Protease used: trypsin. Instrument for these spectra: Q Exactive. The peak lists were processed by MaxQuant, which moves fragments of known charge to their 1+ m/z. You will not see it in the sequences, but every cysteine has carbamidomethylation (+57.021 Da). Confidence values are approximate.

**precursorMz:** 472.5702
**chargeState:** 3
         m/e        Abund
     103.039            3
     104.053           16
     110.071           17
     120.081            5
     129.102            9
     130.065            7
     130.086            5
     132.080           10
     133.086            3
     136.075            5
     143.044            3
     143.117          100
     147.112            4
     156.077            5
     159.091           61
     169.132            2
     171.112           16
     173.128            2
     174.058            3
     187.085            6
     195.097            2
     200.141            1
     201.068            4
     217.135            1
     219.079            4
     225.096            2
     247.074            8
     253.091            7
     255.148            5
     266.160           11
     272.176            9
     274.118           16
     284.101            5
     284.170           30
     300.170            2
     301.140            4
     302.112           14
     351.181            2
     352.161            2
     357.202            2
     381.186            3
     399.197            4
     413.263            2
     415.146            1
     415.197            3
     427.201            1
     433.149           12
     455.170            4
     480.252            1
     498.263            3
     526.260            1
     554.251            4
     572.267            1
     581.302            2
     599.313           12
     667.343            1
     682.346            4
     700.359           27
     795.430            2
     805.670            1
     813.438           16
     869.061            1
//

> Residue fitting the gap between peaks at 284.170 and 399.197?
Here the gap is 115.027, a match for aspartate (D) with its residue mass of 115.027.

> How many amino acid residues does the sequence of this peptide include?
Residues: 12.

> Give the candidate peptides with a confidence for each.
GLMDWLTTVDHK - confident

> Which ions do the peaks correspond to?
147.112 y1 +K, 284.170 y2 +H, 399.197 y3 +D, 498.263 y4 +V, 599.313 y5 +T, 700.359 y6 +T, 813.438 y7 +L, 171.112 b2 +GL, 129.102 y1-H2O, 130.086 y1-NH3, 266.160 y2-H2O, 381.186 y3-H2O, 480.252 y4-H2O, 581.302 y5-H2O, 682.346 y6-H2O, 795.430 y7-H2O, 143.117 a2, 219.079 internal MD-CO, 225.096 internal DH-CO, 247.074 internal MD, 253.091 internal DH, 272.176 internal WL-CO, 274.118 internal DW-CO, 300.170 internal WL, 302.112 internal DW, 352.161 internal VDH, 415.197 internal DWL, 433.149 internal MDW, 104.053 imm(M), 110.071 imm(H), 159.091 imm(W)